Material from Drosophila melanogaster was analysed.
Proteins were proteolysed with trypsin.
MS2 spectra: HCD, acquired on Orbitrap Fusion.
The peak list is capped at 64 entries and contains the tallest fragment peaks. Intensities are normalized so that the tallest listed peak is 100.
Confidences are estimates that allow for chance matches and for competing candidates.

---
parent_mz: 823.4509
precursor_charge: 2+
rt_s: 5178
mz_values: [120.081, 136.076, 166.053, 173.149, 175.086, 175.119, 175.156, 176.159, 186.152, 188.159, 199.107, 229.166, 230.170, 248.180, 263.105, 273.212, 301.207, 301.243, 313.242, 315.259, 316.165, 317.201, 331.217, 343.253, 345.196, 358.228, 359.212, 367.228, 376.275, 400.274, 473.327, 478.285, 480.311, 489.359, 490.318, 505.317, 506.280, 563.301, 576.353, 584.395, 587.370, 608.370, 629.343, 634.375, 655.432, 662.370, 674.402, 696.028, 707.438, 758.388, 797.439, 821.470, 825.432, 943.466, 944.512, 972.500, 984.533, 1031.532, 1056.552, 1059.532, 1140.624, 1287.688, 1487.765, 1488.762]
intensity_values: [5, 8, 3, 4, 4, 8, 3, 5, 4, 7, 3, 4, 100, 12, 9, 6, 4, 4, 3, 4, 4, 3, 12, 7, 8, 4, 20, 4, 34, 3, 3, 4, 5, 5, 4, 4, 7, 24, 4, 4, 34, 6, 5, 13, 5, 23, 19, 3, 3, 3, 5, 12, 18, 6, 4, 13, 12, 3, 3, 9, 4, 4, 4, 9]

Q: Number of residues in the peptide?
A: 10 residues long.

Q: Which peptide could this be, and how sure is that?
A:
1. (+229.16)-EFGVYFSPNK(+229.16) | almost certain, 99%

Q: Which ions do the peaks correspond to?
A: 376.275 is y1; 490.318 is y2; 587.370 is y3; 674.402 is y4; 821.470 is y5; 984.533 is y6; 1140.624 is y8; 1287.688 is y9; 359.212 is b1; 506.280 is b2; 563.301 is b3; 662.370 is b4; 825.432 is b5; 972.500 is b6; 1059.532 is b7; 331.217 is a1; 478.285 is a2; 634.375 is a4; 797.439 is a5; 944.512 is a6; 1031.532 is a7; 120.081 is imm(F); 136.076 is imm(Y); 230.170 is intact tag

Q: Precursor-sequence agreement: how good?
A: Calculated m/z: 823.4531; error: -2.7 ppm.

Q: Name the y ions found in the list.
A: y1, y2, y3, y4, y5, y6, y8 and y9.